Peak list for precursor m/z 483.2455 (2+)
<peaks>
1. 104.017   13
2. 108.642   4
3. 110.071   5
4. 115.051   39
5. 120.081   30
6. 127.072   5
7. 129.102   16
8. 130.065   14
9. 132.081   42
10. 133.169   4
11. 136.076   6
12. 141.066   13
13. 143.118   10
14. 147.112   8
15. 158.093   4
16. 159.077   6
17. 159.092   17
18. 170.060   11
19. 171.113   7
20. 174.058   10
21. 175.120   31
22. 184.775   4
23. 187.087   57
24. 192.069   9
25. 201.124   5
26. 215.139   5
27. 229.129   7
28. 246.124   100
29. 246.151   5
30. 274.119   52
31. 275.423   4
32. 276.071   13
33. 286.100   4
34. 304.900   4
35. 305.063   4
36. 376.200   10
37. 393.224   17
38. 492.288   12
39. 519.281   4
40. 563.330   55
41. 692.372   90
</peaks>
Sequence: SWEAVFAR
Confidence: confident
Chemical formula: C45H64N12O12
Calculated monoisotopic mass: 964.4767 Da
Error: -0.2 ppm
Cleavages seen: 6 of 7
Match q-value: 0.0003
From protein: Uncharacterized HTH-type transcriptional regulator YxaF (yxaF, P42105)
Species: Bacillus subtilis
Neutral mass: 964.476 Da
Interpreted peaks: {"246.124": "a(2)", "692.372": "y(6)", "563.330": "y(5)", "274.119": "b(2)", "175.120": "y(1)", "120.081": "immonium F", "159.092": "immonium W", "393.224": "y(3)", "492.288": "y(4)", "143.118": "int AV-28", "376.200": "y(3)-17", "171.113": "int AV", "229.129": "y(2)-17", "246.151": "y(2)", "158.093": "y(1)-17"}

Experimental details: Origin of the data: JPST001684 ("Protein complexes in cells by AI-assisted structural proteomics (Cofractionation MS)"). The specimen is from Bacillus subtilis subsp. subtilis str. 168. Proteins were subjected to digestion with trypsin. The instrument in this experiment was Q Exactive.